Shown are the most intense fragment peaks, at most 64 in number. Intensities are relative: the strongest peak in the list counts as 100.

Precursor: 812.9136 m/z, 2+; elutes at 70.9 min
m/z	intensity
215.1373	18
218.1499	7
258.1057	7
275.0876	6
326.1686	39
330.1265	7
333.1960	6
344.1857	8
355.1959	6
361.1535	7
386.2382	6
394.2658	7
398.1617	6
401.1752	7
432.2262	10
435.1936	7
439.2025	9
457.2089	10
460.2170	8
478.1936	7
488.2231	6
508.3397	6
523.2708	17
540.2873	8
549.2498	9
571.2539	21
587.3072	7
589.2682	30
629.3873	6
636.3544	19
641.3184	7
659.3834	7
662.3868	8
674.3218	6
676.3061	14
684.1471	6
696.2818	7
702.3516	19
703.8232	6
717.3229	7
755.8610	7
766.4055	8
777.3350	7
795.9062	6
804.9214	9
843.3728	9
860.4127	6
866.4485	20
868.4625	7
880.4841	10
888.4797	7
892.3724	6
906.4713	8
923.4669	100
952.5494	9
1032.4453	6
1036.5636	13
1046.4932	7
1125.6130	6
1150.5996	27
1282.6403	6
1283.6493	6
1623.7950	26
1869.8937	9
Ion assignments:
ion	m/z
y5	523.27
y6	636.35
y8	866.45
y9	923.47
y10	1036.56
y11	1150.60
y12(2+)	641.32
b3	344.19
b5	589.27
b6	702.35
b8	860.41
b3-H2O	326.17
b4-H2O	457.21
b5-H2O	571.25
a2	215.14
Candidate: ELTMNIGTEITSSTK
Conf.: almost certain, 99%
Molecular formula: C67H117N17O27S
Calculated mass: 1623.8026 Da
Explained intensity: 49%
Cleavages seen: 8 of 14
Protein: Protein transport protein bet1 (bet1, O13932)
Measured neutral mass: 1623.813 Da
Order taken from the database: E1-T3, T11-K15

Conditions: The biological source of the sample is Schizosaccharomyces pombe 927. The sample: material: mitochondria; extract: anti-cMyc immunoprecipitate. Enzymatic digestion was performed using trypsin. The instrument used was timsTOF Pro.